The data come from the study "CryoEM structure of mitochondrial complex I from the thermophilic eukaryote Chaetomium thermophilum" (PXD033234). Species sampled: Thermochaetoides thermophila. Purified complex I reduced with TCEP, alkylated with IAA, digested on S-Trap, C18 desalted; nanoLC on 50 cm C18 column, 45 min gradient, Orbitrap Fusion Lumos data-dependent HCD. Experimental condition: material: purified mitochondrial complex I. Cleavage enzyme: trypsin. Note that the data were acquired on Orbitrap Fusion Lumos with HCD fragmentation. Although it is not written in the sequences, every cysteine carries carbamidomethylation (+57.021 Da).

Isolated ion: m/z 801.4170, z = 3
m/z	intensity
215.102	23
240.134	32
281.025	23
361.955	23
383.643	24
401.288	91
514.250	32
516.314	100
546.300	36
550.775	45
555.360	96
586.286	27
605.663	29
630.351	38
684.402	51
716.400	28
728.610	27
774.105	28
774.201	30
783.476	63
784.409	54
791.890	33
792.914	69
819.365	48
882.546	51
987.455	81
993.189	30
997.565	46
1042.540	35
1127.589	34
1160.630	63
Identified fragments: 555.360 y(5) | 684.402 y(6) +E | 783.476 y(7) +V | 882.546 y(8) +V | 997.565 y(9) +D | 1160.630 y(10) +Y | 819.365 b(7) | 987.455 b(9) +PA | 550.775 b(10)^2 +L | 586.286 b(11)^2 +A | 215.102 DV internal
Possible sequences: {"DRM[+15.9949]AEISPALAAYDVVEPVALR": 0.90}
Mods: oxidation on M3
Formula: C105H172N28O34S
Precursor error: -0.8 ppm
Matched intensity: 43%
Bond coverage: 10 of 21
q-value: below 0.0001
From protein: NADH-ubiquinone oxidoreductase 78 kDa subunit, mitochondrial (CTHT_0005960, G0RYA1)
Taxon: Chaetomium thermophilum
Observed mass: 2401.229 Da
Residues whose order the peaks leave open: D1-S7, P8-A9, P18-R22